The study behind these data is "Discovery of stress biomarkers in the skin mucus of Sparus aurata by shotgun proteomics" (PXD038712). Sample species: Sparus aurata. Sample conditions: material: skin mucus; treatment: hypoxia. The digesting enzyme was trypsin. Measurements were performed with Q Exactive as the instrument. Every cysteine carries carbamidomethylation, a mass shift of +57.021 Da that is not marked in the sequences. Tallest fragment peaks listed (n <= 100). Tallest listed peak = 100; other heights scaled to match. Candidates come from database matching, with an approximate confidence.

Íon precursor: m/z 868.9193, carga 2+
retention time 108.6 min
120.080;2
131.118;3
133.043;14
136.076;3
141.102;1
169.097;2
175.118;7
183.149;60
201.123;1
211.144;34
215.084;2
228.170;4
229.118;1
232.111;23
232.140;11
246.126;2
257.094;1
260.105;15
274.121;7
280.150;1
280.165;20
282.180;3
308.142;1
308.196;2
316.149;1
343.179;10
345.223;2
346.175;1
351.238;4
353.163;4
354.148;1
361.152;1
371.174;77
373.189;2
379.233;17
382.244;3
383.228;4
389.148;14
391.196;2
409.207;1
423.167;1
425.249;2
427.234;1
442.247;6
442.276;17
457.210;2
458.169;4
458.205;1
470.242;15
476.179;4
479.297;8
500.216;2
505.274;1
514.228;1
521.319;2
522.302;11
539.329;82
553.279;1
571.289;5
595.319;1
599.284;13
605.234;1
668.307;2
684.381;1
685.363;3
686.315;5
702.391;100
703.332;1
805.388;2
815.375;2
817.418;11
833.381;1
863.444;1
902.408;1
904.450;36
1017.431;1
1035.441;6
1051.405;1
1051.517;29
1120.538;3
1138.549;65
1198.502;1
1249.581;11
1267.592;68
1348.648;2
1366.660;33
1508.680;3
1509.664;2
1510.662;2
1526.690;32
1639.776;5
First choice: PLCVESFSDYPPLGR, 99%
PTMs: only the fixed ones; Mass error: +0.1 ppm; Protein match: Elongation factor 1-alpha (LOC115578801, A0A671YTW0); Residues: 409-423; Neutral mass: 1735.824 Da
Peak labels: 120.080 imm. F | 133.043 imm. C(cam) | 136.076 imm. Y | 175.118 y1 | 183.149 a2 | 201.123 int(VE-28) | 211.144 b2 | 229.118 int(VE) | 232.111 int(CV-28) | 232.140 y2 | 246.126 int(LC-28) | 260.105 int(CV) | 274.121 int(LC) | 308.196 int(PPL) | 316.149 int(VES) | 343.179 a3 | 345.223 y3 | 353.163 b3-18 | 371.174 b3 | 373.189 int(LCV) | 389.148 int(CVE) | 425.249 y4-17 | 442.247 a4 | 442.276 y4 | 470.242 b4 | 476.179 int(CVES) | 522.302 y5-17 | 539.329 y5 | 571.289 a5 | 599.284 b5 | 668.307 b6-18 | 685.363 y6-17 | 686.315 b6 | 702.391 y6 | 805.388 a7 | 815.375 b7-18 | 817.418 y7 | 833.381 b7 | 902.408 b8-18 | 904.450 y8 | 1017.431 b9-18 | 1035.441 b9 | 1051.517 y9 | 1120.538 y10-18 | 1138.549 y10 | 1198.502 b10 | 1249.581 y11-18 | 1267.592 y11 | 1348.648 y12-18 | 1366.660 y12 | 1508.680 y13-18 | 1509.664 y13-17 | 1510.662 y13-17 isotope | 1526.690 y13 | 1639.776 y14